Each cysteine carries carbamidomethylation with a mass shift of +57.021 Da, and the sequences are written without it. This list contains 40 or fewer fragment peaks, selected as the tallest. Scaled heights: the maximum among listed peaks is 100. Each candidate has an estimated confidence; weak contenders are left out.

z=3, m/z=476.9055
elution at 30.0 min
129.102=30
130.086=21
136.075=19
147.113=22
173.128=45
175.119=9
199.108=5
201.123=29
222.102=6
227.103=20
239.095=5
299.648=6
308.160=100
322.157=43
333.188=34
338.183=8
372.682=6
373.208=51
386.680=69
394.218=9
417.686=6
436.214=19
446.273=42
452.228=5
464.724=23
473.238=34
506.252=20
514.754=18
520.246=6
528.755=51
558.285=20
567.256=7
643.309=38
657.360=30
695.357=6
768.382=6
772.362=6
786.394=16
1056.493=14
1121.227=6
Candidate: RYWHEVGQPEK (confidence 0.99)
Mods: none; Precursor mass error: +0.1 ppm; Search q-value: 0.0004; Observed mass: 1427.695 Da; Order not shown by the fragments: R1-W3, P9-E10
Fragment matches: y1 +K = 147.11; y3 +PE = 373.21; y5 +GQ = 558.29; y6 +V = 657.36; y7 +E = 786.39; b3 +RYW = 506.25; b4 +H = 643.31; b4^2 = 322.16; b5 +E = 772.36; b5^2 = 386.68; b6^2 +V = 436.21; b7^2 +G = 464.72; b8 +Q = 1056.49; b8^2 = 528.76; y1-H2O = 129.10; y1-NH3 = 130.09; y7-H2O = 768.38; b8-NH3^2 = 520.25; int. PE-CO = 199.11; int. PE = 227.10; imm(Y) = 136.08

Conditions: Proteins were cut into peptides with trypsin. Fragment spectra were generated by HCD and measured on Q Exactive.